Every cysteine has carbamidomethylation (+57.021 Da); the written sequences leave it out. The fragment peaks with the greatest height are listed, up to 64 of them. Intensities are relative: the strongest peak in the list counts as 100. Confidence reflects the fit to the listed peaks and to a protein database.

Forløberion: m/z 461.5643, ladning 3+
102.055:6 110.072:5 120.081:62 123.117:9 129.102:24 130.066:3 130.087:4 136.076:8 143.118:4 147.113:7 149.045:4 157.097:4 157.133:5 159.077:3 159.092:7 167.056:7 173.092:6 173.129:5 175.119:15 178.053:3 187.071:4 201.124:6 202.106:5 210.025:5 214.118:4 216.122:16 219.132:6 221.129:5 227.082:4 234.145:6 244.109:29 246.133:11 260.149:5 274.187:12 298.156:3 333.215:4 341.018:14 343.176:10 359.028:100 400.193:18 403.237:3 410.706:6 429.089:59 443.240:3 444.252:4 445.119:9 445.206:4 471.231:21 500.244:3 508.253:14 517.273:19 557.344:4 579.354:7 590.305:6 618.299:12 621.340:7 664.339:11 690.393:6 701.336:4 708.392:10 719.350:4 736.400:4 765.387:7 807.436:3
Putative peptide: RAGDAFTFNEVR
Reliability: firm
Mods: none | Molecular formula: C60H91N19O19 | Calculated mass: 1381.6739 Da | Matched intensity: 30% | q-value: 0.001 | Protein: non-specific serine/threonine protein kinase (CAMK, D7G6D0) | Residues: 439-450 | Measured neutral mass: 1381.671 Da
Assigned peaks:
* 102.055 = imm E
* 120.081 = imm F
* 175.119 = y1
* 274.187 = y2
* 400.193 = b4
* 443.240 = a5
* 471.231 = b5
* 500.244 = y4-NH3
* 517.273 = y4
* 590.305 = a6
* 618.299 = b6
* 664.339 = y5
* 701.336 = b7-H2O
* 719.350 = b7
* 765.387 = y6

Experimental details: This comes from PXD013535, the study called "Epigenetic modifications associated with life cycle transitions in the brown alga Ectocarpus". The biological material was derived from Ectocarpus siliculosus. Sample conditions: strain: Ec32; material: histones from isolated nuclei; extract: acid-extracted histones, SDS-PAGE gel band, protease digest. Digestion was done with trypsin. Mass spectrometer: Q Exactive HF-X. Fragmentation method: HCD.